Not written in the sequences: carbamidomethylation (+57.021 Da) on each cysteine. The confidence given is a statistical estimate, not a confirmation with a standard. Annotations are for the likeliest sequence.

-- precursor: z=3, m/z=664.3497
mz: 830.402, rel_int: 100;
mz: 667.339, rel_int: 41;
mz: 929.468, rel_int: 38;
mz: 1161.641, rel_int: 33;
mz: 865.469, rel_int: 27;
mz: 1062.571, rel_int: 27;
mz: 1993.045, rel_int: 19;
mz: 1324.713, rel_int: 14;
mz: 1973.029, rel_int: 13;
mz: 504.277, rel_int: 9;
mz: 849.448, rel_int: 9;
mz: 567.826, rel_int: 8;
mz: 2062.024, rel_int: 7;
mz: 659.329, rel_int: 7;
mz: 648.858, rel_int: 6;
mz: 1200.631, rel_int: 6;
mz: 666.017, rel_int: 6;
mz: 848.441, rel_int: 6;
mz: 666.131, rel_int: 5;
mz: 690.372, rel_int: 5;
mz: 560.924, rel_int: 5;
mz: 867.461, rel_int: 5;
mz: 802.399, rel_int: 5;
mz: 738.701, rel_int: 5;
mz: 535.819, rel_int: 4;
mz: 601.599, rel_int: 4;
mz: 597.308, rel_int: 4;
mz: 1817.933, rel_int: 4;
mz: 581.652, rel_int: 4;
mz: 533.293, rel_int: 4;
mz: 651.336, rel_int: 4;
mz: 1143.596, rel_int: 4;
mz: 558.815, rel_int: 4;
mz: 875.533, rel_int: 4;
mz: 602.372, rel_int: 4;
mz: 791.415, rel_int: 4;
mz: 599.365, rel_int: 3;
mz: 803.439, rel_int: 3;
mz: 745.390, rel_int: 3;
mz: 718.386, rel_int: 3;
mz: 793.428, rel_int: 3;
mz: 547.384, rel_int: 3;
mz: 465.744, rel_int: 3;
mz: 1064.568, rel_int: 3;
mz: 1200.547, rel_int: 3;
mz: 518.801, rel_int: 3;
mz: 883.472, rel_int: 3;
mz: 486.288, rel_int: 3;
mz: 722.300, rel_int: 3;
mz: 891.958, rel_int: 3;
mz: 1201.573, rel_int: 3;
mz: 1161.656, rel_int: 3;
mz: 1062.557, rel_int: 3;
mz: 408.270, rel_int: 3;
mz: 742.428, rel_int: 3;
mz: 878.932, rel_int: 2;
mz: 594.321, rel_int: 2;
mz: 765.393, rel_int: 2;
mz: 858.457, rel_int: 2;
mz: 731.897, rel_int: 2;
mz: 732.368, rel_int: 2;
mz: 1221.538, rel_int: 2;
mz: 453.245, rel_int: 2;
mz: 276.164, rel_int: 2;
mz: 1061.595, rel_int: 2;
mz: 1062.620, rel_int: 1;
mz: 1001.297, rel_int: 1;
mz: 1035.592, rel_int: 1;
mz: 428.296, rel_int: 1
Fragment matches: y6 = 830.40, y5 = 667.34, y7 = 929.47, b9 = 1161.64, b8 = 1062.57, b10 = 1324.71, y4 = 504.28, b13-18^2+ = 849.45, y9 = 1200.63, b7 = 848.44, b5 = 690.37, y10^2+ = 651.34, y8 = 1143.60, b6 = 791.42, y2 = 276.16
Shortlist:
1. RLLFCTGK(+86.04)VYYDLTR (90%)
Elemental formula: C91H143N23O25S
Monoisotopic mass: 1990.0346 Da
Explained intensity: 57%
Bonds covered: 8 of 14
Protein match: 2-oxoglutarate dehydrogenase complex component E1 (Ogdh, Q60597)
Location: 900-914
Precursor neutral mass: 1990.027 Da
Residues whose order the peaks leave open: R1-C5, D12-L13, T14-R15

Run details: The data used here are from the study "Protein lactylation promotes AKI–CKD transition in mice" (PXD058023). Material from Mus musculus was analysed. Conditions of this sample: material: kidney. Cleavage enzyme: trypsin. For these measurements the instrument was timsTOF Pro. Fragment peaks have been charge-reduced to 1+ wherever their charge could be determined.